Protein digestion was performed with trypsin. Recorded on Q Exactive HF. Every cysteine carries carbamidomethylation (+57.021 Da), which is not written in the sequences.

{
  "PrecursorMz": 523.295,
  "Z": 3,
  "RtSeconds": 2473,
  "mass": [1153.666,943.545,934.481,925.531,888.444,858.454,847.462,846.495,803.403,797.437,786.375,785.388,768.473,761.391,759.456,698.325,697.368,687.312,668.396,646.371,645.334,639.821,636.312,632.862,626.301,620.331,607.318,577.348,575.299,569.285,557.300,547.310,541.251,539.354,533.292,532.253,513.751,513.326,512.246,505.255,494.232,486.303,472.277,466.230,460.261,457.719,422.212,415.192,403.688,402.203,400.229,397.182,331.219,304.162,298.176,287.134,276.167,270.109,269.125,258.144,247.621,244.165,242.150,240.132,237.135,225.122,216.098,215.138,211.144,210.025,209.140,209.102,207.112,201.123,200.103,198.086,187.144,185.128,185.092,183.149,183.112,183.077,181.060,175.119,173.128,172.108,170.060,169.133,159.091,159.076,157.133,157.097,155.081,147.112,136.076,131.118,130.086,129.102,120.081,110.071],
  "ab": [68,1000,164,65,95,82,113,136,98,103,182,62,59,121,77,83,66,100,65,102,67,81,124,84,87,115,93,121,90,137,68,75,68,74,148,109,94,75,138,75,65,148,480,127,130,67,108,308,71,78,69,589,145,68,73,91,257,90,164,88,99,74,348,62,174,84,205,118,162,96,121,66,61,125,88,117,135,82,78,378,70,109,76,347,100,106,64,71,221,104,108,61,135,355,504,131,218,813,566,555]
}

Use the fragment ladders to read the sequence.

Converting the precursor at m/z 523.295 (3+) to neutral mass gives 1566.863 Da.

The y series is read from the C-terminus and starts from water plus a proton (19.018):
y1 147.112: +128.094 = K
y? 533.292: +386.180 = residues not identified by this step
y? 646.371: +113.079 = L/I
y? 759.456: +113.085 = L/I
y? 846.495: +87.039 = S
y? 943.545: +97.050 = P
y? 1153.666: +210.121 = a gap that could be L/I + P
Subtracting the last y ion from MH+: 414.20 = residues not identified by this step

For the b series, read from the N-terminus and start from a proton (1.007):
b2 200.103: +199.096 = a gap that could be A + Q
b3 287.134: +87.031 = S
b4 415.192: +128.058 = Q
b5 512.246: +97.054 = P

Across the two ladders, b 512.246 to the complement of y 943.545: 113.09 = L/I

Together the steps give [199.096]SQPLPSLL[386.180]K, with each open stretch written as its mass. L = Leu or Ile.

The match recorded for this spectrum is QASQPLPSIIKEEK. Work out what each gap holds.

The gap of 199.096 is QA, calculated 199.096.
The gap of 386.180 is KEE, calculated 386.180.
The whole peptide comes to 1566.862 Da, against 1566.863 measured.

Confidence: near certain
Assigned peaks:
m/z 943.545: y8
m/z 129.102: y1-H2O
m/z 397.182: b4-H2O
m/z 472.277: y8 2+
m/z 147.112: y1
m/z 415.192: b4
m/z 130.086: y1-NH3
m/z 269.125: b3-H2O
m/z 533.292: y4
m/z 512.246: b5
m/z 846.495: y7
m/z 577.348: y10 2+
m/z 183.077: b2-NH3
m/z 172.108: a2
m/z 646.371: y5
m/z 607.318: b6-H2O
m/z 287.134: b3
m/z 270.109: b3-NH3
m/z 258.144: y2-H2O
m/z 200.103: b2
m/z 632.862: y11-NH3 2+
m/z 759.456: y6
m/z 539.354: internal PSIIK
m/z 298.176: internal LPS
m/z 1153.666: y10
m/z 668.396: internal PSIIKE
m/z 925.531: y8-H2O
m/z 494.232: b5-H2O